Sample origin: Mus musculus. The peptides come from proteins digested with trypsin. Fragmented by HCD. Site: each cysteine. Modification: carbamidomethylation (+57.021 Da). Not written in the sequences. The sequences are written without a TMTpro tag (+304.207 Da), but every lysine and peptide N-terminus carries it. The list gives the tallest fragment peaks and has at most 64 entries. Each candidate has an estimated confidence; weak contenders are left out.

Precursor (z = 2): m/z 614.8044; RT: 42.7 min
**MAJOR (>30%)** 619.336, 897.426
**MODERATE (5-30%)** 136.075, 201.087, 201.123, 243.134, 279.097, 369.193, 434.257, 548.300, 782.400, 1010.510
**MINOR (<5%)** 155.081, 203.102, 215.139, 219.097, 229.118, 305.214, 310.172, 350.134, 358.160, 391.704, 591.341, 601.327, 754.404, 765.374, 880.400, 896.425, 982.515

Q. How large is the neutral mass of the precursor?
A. Take the m/z, subtract 1.00728, multiply what remains by 2, and you get 1227.594 Da.

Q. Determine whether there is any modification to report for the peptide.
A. No, none to report.

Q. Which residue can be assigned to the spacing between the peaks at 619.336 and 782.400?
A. Here the gap is 163.064, a match for tyrosine (Y) with its residue mass of 163.063.

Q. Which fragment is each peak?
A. 219.097 [y(2)] | 434.257 [b(1)] | 548.300 [b(2)] | 619.336 [b(3)] | 782.400 [b(4)] | 897.426 [b(5)] | 1010.510 [b(6)] | 201.087 [y(2)-H2O] | 601.327 [b(3)-H2O] | 765.374 [b(4)-NH3] | 880.400 [b(5)-NH3] | 591.341 [a(3)] | 754.404 [a(4)] | 982.515 [a(6)] | 201.123 [internal-DL-CO] | 215.139 [internal-LE-CO] | 229.118 [internal-DL] | 243.134 [internal-LE] | 279.097 [internal-YD] | 350.134 [internal-AYD] | 358.160 [internal-DLE] | 136.075 [imm Y] | 305.214 [intact tag]

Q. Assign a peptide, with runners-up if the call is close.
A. ENAYDLEA
Confidence in the match: 99%
Lower-ranked matches: nothing close

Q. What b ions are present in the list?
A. b1, b2, b3, b4, b5 and b6.

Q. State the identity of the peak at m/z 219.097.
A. Identity of m/z 219.097: y(2) - the last 2 residues (EA), charge 1+.

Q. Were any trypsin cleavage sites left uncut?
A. It has none.

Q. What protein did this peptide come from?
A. Eukaryotic translation initiation factor 3 subunit K (Eif3k, Q9DBZ5), residues 39 to 46.